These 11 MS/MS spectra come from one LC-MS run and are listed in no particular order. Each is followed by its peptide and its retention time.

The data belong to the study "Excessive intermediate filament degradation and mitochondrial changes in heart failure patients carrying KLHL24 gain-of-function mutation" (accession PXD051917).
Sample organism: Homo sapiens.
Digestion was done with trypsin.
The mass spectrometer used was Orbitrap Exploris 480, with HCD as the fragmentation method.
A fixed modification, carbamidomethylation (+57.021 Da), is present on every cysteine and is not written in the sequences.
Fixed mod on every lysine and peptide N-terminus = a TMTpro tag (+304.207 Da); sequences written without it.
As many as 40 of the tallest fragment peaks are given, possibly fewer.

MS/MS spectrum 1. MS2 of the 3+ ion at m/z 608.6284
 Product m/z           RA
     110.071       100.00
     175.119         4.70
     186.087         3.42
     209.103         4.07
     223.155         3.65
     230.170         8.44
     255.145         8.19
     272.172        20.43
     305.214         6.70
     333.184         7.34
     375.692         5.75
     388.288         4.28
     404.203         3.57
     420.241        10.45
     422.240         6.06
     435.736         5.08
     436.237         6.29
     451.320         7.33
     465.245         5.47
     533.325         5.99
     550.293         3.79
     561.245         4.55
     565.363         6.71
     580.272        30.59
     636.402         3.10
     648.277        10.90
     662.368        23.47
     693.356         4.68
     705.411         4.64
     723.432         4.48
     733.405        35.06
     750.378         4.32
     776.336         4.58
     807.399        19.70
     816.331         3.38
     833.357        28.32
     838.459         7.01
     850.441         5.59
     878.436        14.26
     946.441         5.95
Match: CDIGGALGQSCEPR
Assignment confidence: 0.99
Could also be: -
Peak labels: 175.119 [y1]; 186.087 [int GGA]; 255.145 [y2-NH3]; 272.172 [y2]; 305.214 [cleaved tag]; 465.245 [b1]; 561.245 [y4]; 580.272 [b2]; 648.277 [y5]; 693.356 [b3]; 750.378 [b4]; 776.336 [y6]; 807.399 [b5]; 816.331 [y7-NH3]; 833.357 [y7]; 850.441 [a6]; 878.436 [b6]; 946.441 [y8]
Retention time: 72.9 min

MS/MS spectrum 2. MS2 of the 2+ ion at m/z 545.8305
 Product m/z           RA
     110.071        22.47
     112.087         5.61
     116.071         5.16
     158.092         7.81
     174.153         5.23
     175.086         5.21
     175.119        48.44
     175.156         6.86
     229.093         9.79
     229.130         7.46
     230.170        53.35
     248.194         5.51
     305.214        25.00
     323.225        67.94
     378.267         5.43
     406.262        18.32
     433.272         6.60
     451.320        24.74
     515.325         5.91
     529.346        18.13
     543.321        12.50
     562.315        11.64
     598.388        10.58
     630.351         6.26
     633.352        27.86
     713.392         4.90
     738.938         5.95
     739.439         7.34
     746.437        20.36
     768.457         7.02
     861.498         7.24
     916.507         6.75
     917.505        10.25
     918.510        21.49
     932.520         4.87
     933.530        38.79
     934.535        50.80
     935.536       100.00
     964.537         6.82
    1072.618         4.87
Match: QEALVAR
Assignment confidence: 0.98
Could also be: -
Peak labels: 112.087 [immonium R-NH3]; 158.092 [y1-NH3]; 175.119 [y1]; 229.130 [y2-NH3]; 305.214 [cleaved tag]; 433.272 [b1]; 529.346 [y5]; 562.315 [b2]; 633.352 [b3]; 746.437 [b4]
Retention time: 58.6 min

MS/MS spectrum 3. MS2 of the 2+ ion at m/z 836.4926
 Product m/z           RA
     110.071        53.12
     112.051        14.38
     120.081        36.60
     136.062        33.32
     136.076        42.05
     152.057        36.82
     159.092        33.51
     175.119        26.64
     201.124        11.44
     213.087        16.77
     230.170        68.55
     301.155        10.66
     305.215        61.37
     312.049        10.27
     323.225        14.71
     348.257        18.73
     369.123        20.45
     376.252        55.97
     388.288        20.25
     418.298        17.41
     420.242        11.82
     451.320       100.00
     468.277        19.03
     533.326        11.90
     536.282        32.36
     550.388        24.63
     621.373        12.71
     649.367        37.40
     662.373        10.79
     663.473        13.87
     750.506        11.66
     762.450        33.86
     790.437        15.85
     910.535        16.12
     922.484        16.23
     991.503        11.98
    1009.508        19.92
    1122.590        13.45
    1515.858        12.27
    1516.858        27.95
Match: ACLLCSLVK
Assignment confidence: 0.99
Could also be: -
Peak labels: 305.215 [cleaved tag]; 348.257 [a1]; 376.252 [b1]; 451.320 [y1]; 536.282 [b2]; 550.388 [y2]; 621.373 [a3]; 649.367 [b3]; 663.473 [y3]; 750.506 [y4]; 762.450 [b4]; 910.535 [y5]; 922.484 [b5]; 991.503 [b6-H2O]; 1009.508 [b6]; 1122.590 [b7]
Retention time: 113.2 min

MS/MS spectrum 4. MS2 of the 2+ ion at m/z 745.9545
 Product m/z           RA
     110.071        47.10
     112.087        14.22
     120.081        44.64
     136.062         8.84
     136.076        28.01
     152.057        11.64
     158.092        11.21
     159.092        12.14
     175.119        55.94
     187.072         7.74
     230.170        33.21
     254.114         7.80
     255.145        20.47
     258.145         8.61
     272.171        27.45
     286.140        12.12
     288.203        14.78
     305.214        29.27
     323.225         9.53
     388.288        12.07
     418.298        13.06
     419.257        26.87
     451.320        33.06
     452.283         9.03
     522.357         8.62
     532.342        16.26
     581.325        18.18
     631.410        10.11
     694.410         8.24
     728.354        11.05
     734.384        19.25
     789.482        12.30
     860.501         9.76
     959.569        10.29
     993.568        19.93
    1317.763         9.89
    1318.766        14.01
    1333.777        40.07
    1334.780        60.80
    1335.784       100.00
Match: NIVSAFGIIPR
Assignment confidence: 0.99
Could also be: -
Peak labels: 112.087 [immonium R-NH3]; 120.081 [immonium F]; 158.092 [y1-NH3]; 175.119 [y1]; 255.145 [y2-NH3]; 258.145 [int VSA]; 272.171 [y2]; 305.214 [cleaved tag]; 419.257 [b1]; 532.342 [b2]; 631.410 [b3]; 789.482 [b5]; 860.501 [y8]; 959.569 [y9]; 993.568 [b7]
Retention time: 118.4 min

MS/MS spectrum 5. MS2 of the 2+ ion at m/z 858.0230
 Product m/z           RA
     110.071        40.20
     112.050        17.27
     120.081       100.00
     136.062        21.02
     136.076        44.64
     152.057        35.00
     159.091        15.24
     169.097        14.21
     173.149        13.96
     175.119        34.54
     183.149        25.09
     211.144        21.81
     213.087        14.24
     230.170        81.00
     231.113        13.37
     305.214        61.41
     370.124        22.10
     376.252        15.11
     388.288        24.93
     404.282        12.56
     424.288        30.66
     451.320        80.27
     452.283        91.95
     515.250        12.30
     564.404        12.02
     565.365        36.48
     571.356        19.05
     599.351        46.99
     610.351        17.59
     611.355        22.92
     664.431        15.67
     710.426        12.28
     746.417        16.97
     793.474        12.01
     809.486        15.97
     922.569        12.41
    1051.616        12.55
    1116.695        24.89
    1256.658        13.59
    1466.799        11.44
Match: FFPLIEVNK
Assignment confidence: 0.99
Could also be: -
Peak labels: 120.081 [immonium F]; 183.149 [int PL-CO]; 211.144 [int PL]; 305.214 [cleaved tag]; 424.288 [a1]; 451.320 [y1]; 452.283 [b1]; 565.365 [y2]; 571.356 [a2]; 599.351 [b2]; 664.431 [y3]; 793.474 [y4]; 809.486 [b4]; 922.569 [b5]; 1051.616 [b6]; 1116.695 [y7]
Retention time: 128.3 min

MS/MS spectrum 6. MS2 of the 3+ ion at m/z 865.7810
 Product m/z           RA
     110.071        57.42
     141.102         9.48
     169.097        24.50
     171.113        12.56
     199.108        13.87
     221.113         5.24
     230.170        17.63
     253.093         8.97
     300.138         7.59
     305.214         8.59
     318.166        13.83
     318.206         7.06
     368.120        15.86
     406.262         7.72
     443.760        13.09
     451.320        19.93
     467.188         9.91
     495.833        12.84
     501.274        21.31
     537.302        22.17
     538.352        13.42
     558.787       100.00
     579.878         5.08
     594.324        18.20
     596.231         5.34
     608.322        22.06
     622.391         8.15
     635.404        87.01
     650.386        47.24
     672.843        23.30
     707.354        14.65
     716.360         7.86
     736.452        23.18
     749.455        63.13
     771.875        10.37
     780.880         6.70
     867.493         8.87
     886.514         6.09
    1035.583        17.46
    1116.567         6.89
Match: TMIVHDDVESEPAMTPSK
Assignment confidence: 0.99
Could also be: -
Peak labels: 110.071 [immonium H]; 141.102 [int PA-CO]; 169.097 [int PA]; 171.113 [int TP-CO]; 199.108 [int TP]; 253.093 [int HD]; 300.138 [int PAM]; 305.214 [cleaved tag]; 318.206 [y3²⁺]; 368.120 [int HDD]; 406.262 [b1]; 443.760 [b5²⁺]; 451.320 [y1]; 467.188 [int VHDD]; 501.274 [b6²⁺]; 537.302 [b2]; 538.352 [y2]; 558.787 [b7²⁺]; 608.322 [b8²⁺]; 622.391 [a3]; 635.404 [y3]; 650.386 [b3]; 672.843 [b9²⁺]; 707.354 [b10-H2O²⁺]; 716.360 [b10²⁺]; 736.452 [y4]; 749.455 [b4]; 771.875 [b11-H2O²⁺]; 780.880 [b11²⁺]; 867.493 [y5]; 886.514 [b5]; 1035.583 [y7]; 1116.567 [b7]
Retention time: 85.2 min

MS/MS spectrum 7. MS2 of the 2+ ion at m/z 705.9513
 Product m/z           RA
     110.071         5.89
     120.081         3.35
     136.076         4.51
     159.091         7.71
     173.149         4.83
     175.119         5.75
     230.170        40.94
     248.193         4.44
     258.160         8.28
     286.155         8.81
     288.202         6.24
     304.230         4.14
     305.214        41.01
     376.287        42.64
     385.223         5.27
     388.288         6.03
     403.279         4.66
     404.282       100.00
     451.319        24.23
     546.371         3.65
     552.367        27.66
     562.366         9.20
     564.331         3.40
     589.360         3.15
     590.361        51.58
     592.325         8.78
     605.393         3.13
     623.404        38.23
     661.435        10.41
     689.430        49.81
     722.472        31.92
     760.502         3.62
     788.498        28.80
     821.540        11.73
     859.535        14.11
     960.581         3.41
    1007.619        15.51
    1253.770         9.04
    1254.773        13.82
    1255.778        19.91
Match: VWVVATK
Assignment confidence: 0.99
Could also be: -
Peak labels: 159.091 [immonium W]; 258.160 [int WV-CO]; 286.155 [int WV]; 305.214 [cleaved tag]; 376.287 [a1]; 385.223 [int WVV]; 404.282 [b1]; 451.319 [y1]; 552.367 [y2]; 562.366 [a2]; 590.361 [b2]; 605.393 [y3-H2O]; 623.404 [y3]; 661.435 [a3]; 689.430 [b3]; 722.472 [y4]; 760.502 [a4]; 788.498 [b4]; 821.540 [y5]; 859.535 [b5]; 960.581 [b6]; 1007.619 [y6]
Retention time: 100.4 min

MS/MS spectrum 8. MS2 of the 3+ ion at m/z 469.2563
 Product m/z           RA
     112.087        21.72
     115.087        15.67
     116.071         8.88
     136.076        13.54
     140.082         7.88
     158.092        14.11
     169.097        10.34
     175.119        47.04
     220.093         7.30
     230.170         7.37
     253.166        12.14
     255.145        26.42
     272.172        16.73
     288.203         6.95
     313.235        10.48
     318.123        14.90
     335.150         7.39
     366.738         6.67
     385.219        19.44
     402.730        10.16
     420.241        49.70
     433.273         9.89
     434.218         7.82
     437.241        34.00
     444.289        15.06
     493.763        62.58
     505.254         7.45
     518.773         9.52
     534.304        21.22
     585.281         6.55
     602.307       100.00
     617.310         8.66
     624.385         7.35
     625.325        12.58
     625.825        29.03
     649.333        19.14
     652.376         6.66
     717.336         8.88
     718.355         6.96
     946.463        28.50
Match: DLRDPAVCR
Assignment confidence: 0.99
Could also be: -
Peak labels: 112.087 [immonium R-NH3]; 158.092 [y1-NH3]; 169.097 [int PA]; 175.119 [y1]; 318.123 [y2-NH3]; 335.150 [y2]; 385.219 [int LRD]; 402.730 [b4²⁺]; 420.241 [b1]; 434.218 [y3]; 493.763 [y8²⁺]; 505.254 [y4]; 585.281 [y5-NH3]; 602.307 [y5]; 717.336 [y6]
Retention time: 58.5 min

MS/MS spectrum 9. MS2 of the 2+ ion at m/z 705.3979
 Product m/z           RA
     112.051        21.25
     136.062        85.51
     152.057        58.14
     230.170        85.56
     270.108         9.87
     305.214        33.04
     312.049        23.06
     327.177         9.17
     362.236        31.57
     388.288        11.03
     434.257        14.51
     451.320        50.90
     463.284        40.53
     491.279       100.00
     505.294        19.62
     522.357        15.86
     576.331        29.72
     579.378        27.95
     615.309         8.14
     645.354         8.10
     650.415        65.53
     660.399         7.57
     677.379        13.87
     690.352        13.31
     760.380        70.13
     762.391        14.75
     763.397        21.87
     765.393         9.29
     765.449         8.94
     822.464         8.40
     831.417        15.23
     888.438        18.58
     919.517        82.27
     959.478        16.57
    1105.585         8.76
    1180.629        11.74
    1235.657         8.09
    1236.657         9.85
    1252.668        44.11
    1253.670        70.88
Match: GEPGDAGAK
Assignment confidence: 0.99
Could also be: -
Peak labels: 270.108 [int PGD]; 305.214 [cleaved tag]; 362.236 [b1]; 451.320 [y1]; 463.284 [a2]; 491.279 [b2]; 522.357 [y2]; 579.378 [y3]; 645.354 [b4]; 650.415 [y4]; 760.380 [b5]; 765.449 [y5]; 822.464 [y6]; 831.417 [b6]; 888.438 [b7]; 919.517 [y7]; 959.478 [b8]
Retention time: 54.0 min

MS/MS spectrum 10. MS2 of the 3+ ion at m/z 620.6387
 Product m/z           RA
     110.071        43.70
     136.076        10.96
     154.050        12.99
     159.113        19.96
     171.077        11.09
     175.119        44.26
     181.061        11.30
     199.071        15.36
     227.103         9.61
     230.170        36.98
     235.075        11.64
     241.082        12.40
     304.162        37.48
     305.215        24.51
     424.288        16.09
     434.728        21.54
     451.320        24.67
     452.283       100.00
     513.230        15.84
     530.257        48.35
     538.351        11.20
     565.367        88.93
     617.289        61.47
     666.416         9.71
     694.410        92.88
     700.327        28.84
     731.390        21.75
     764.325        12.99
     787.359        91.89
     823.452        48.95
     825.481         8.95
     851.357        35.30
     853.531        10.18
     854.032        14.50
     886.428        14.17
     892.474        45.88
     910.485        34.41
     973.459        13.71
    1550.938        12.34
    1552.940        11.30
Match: FLEESVSM(+15.99)SPEER
Assignment confidence: 0.99
Could also be: -
Peak labels: 175.119 [y1]; 227.103 [int PE]; 235.075 [int SM(+15.99)]; 304.162 [y2]; 305.215 [cleaved tag]; 424.288 [a1]; 452.283 [b1]; 513.230 [y4-NH3]; 530.257 [y4]; 565.367 [b2]; 617.289 [y5]; 666.416 [a3]; 694.410 [b3]; 700.327 [y6-CH4SO]; 764.325 [y6]; 787.359 [y7-CH4SO]; 823.452 [b4]; 851.357 [y7]; 886.428 [y8-CH4SO]; 892.474 [b5-H2O]; 910.485 [b5]; 973.459 [y9-CH4SO]
Retention time: 86.9 min

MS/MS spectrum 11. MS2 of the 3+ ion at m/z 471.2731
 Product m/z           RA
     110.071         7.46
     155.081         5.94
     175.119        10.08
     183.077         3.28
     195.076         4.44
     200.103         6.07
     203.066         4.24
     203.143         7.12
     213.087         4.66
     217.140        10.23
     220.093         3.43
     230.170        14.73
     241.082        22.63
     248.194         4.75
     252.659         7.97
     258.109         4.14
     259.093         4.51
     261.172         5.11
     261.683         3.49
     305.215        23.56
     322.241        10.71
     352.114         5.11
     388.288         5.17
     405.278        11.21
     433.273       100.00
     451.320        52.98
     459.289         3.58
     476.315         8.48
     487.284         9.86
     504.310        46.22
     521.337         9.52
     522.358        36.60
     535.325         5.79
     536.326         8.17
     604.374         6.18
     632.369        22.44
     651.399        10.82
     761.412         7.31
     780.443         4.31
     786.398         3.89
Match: QAQEEAK
Assignment confidence: 0.99
Could also be: -
Peak labels: 200.103 [int AQ]; 241.082 [int EE-H2O]; 258.109 [int QE]; 259.093 [int EE]; 261.683 [y2²⁺]; 305.215 [cleaved tag]; 405.278 [a1]; 433.273 [b1]; 451.320 [y1]; 476.315 [a2]; 487.284 [b2-NH3]; 504.310 [b2]; 522.358 [y2]; 604.374 [a3]; 632.369 [b3]; 651.399 [y3]; 761.412 [b4]; 780.443 [y4]
Retention time: 49.1 min